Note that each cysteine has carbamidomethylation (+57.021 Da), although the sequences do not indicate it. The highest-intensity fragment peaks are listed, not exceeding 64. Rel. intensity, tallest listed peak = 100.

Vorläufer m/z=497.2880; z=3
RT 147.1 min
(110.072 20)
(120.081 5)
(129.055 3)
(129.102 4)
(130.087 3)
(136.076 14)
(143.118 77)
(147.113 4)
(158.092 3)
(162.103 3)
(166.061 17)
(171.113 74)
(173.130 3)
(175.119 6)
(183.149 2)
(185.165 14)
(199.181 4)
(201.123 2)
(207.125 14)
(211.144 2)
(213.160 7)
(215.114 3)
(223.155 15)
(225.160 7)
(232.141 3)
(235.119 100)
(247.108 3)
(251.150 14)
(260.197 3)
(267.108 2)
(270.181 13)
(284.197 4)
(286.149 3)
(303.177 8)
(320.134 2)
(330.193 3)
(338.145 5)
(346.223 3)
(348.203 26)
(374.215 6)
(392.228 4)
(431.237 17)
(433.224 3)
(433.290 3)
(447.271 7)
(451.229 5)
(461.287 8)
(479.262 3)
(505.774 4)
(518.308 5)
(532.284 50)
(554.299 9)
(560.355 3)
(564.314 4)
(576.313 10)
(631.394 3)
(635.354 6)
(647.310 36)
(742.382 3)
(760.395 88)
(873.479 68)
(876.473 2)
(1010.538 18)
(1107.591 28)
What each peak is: 175.119 [y1 +R], 232.141 [y2 +G], 303.177 [y3 +A], 374.215 [y4 +A], 431.237 [y5 +G], 532.284 [y6 +T], 647.310 [y7 +D], 760.395 [y8 +L], 873.479 [y9 +I], 1010.538 [y10 +H], 505.774 [y10++], 1107.591 [y11 +P], 554.299 [y11++], 171.113 [b2 +VA], 270.181 [b3 +V], 158.092 [y1-NH3], 215.114 [y2-NH3], 286.149 [y3-NH3], 742.382 [y8-H2O], 143.118 [a2], 183.149 [int. LP-CO], 185.165 [int. VL-CO], 207.125 [int. PH-CO], 211.144 [int. LP], 213.160 [int. VL], 223.155 [int. HI-CO], 235.119 [int. PH], 251.150 [int. HI], 284.197 [int. AVL], 348.203 [int. LPH], 447.271 [int. VLPH], 461.287 [int. LPHI], 479.262 [int. HILD], 576.313 [int. PHILD], 110.072 [Imm-H]
Ranking:
1. VAVLPHILDTGAAGR (99%)
Calculated mass: 1488.8413 Da; Explained intensity: 86%; Cleavages seen: 13 of 14; Protein match: Protein disulfide-isomerase A6 (PDIA6, Q15084); Residues: 299-313; Observed mass: 1488.842 Da; Residues the ladder does not order: V1-A2

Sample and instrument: The sample analysed here came from Homo sapiens. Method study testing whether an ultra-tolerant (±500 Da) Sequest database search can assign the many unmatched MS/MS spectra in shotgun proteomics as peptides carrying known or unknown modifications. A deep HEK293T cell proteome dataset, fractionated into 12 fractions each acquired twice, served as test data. Experimental condition: strain: HEK293T; material: cells; method: Q Exactive, data-dependent MS/MS. Precursor fragmentation: HCD.